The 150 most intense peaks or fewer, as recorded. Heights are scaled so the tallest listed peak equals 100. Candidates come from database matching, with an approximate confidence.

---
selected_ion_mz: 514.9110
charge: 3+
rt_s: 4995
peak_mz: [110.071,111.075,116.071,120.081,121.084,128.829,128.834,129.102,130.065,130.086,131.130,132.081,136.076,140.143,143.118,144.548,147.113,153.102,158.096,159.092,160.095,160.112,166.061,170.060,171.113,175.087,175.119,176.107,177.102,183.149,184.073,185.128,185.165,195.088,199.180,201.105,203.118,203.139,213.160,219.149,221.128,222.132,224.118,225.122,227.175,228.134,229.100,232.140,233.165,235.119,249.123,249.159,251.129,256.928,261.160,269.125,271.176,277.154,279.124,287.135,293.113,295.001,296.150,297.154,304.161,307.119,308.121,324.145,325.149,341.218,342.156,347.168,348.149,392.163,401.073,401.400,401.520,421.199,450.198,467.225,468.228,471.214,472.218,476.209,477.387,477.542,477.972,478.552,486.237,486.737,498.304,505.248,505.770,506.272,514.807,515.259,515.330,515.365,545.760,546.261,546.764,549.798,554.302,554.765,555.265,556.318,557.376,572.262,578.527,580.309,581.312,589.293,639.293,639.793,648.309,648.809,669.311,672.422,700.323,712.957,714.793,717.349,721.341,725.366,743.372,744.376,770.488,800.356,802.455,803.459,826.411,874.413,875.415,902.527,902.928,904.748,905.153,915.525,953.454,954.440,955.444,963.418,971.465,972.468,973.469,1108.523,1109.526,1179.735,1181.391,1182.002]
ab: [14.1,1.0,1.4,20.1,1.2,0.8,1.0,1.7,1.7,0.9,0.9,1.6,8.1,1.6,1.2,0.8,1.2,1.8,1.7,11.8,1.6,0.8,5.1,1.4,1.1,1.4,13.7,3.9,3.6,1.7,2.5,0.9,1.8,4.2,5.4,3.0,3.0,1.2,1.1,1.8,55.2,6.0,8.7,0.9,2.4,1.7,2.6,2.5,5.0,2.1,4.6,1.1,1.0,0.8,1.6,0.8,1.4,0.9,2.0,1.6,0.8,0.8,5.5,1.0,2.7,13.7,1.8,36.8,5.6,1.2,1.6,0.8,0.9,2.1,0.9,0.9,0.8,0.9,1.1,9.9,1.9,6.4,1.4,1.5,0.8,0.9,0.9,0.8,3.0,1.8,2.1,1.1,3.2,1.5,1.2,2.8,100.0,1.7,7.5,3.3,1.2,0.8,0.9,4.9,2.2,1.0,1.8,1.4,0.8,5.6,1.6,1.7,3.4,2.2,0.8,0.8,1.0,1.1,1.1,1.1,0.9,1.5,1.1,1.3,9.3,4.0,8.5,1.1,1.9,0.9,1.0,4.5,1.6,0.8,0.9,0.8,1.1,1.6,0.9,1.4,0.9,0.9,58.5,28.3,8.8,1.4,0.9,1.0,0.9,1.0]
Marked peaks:
- y1 +R, 175.119
- y2 +E, 304.161
- y3 +Y, 467.225
- y4 +L, 580.309
- y5 +Y, 743.372
- y6 +M, 874.413
- y7 +P, 971.465
- y7(2+), 486.237
- y8 +H, 1108.523
- y8(2+), 554.765
- y10(2+) +FW, 721.341
- b2 +TF, 249.123
- b4 +WH, 572.262
- b5 +P, 669.311
- b6 +M, 800.356
- b7 +Y, 963.418
- y2-NH3, 287.135
- y3-NH3, 450.198
- y5-H2O, 725.366
- y7-H2O, 953.454
- y7-NH3, 954.440
- y8-H2O(2+), 545.760
- y9-NH3(2+), 639.293
- a2, 221.128
- internal-PM-CO, 201.105
- internal-PM, 229.100
- internal-HP, 235.119
- internal-YL-CO, 249.159
- internal-YL, 277.154
- internal-YE, 293.113
- internal-WH-CO, 296.150
- internal-WH, 324.145
- internal-PMY, 392.163
- internal-WHP, 421.199
- internal-FWH, 471.214
- internal-PMYL, 505.248
- Imm-H, 110.071
- Imm-F, 120.081
- Imm-Y, 136.076
- Imm-W, 159.092
- Imm-H isotope, 111.075
- Imm-F isotope, 121.084
- Imm-W isotope, 160.095
- a2 isotope, 222.132
- internal-WH-CO isotope, 297.154
- internal-WH isotope, 325.149
- y3 isotope, 468.228
- internal-FWH isotope, 472.218
- y7(2+) isotope, 486.737
- y8-H2O(2+) isotope, 546.261
- y8-H2O(2+) 2nd isotope, 546.764
- y8(2+) isotope, 555.265
- y4 isotope, 581.312
- y9-NH3(2+) isotope, 639.793
- y5 isotope, 744.376
- y6 isotope, 875.415
- y7-NH3 isotope, 955.444
- y7 isotope, 972.468
- y7 2nd isotope, 973.469
- y8 isotope, 1109.526
Sequence: TFWHPMYLYER
Confidence: 0.99
Mods: none
Elemental formula: C75H99N17O17S
Precursor mass error: -0.9 ppm
Explained intensity: 60%
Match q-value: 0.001
Neutral mass: 1541.711 Da
Peptide ends: one end was not made by the enzyme
Stretches of unproven order: none

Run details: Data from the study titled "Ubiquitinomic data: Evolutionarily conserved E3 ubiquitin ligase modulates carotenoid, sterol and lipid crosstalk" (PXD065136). Sampled organism(s): Phaffia rhodozyma. Experimental condition: strain: CBS 6938; material: cells; time: 12 h culture; extract: K-ε-GG ubiquitin remnant peptide enrichment. For digestion, trypsin was used. Fragmentation was carried out by HCD, with Q Exactive HF-X as the instrument.